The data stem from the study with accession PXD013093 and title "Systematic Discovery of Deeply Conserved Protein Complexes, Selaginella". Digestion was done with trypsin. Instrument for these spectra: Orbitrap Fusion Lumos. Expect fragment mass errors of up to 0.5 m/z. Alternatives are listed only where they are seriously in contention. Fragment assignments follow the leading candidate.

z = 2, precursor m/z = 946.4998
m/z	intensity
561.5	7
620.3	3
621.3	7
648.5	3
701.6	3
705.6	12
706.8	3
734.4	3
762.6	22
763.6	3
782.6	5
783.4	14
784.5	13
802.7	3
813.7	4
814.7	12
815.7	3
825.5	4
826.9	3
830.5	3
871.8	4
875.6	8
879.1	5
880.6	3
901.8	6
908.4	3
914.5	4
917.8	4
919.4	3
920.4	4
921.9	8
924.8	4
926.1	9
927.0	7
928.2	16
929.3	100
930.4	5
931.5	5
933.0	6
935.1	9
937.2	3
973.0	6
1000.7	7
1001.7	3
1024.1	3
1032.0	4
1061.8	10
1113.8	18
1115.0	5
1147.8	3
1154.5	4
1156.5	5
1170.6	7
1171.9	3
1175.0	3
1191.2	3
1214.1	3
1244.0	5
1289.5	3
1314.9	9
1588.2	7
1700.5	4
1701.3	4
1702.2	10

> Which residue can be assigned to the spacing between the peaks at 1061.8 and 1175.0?
Difference 113.2, in line with leucine or isoleucine (L/I) (residue mass 113.1).

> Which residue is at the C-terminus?
R = arginine.

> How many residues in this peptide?
A total of 17 residues.

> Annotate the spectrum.
561.5,y5
648.5,y6 +S
705.6,y7 +G
762.6,y8 +G
875.6,y9 +I
1061.8,y10 +W
1175.0,y11 +I
701.6,b6-NH3
813.7,b7-H2O
814.7,b7-NH3
1000.7,b8-NH3
1113.8,b9-NH3
1314.9,b12-NH3
763.6,y8 iso1
815.7,b7-NH3 iso1
1001.7,b8-NH3 iso1
1115.0,b9-NH3 iso1

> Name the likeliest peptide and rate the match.
1. QIIAEYIWIGGSGTDIR: secure, 99%

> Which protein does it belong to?
Glutamine synthetase (SELMODRAFT_151817, D8S2L6), residues 17 to 33 (not unique: other genes encoding it, 1).

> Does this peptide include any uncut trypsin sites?
No site was missed.